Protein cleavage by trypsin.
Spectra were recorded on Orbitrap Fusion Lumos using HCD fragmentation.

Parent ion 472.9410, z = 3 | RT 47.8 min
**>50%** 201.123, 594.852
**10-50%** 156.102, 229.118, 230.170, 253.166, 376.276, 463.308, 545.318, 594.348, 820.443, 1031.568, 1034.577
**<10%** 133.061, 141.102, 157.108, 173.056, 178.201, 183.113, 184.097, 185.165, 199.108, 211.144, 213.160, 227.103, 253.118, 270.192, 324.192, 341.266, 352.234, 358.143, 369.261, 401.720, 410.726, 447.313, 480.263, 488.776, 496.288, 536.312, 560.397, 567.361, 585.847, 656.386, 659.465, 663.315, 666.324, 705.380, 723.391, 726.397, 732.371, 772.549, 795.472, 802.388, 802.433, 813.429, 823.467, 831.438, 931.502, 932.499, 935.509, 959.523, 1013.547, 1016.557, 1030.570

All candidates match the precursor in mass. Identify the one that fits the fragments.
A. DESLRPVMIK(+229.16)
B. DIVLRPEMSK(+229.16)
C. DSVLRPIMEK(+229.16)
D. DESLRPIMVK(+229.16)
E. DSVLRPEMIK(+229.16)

(B)
How many b and y ions does each candidate match? 1 for A, 11 for B, 2 for C, 1 for D and 1 for E.

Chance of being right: 99%
Fragment matches:
185.165 IV-28 internal
199.108 PE-28 internal
201.123 a2
213.160 IV internal
227.103 PE internal
229.118 b2
230.170 cleaved tag
270.192 LR internal
358.143 PEM internal
369.261 VLR internal
376.276 y1
401.720 y5-18^2
410.726 y5^2
463.308 y2
480.263 y6-17^2
488.776 y6^2
496.288 LRPE internal
536.312 y7-18^2
545.318 y7^2
585.847 y8-18^2
594.348 y3
594.852 y8^2
705.380 y4-18
723.391 y4
795.472 a7
802.433 y5-18
820.443 y5
823.467 b7
959.523 y6-17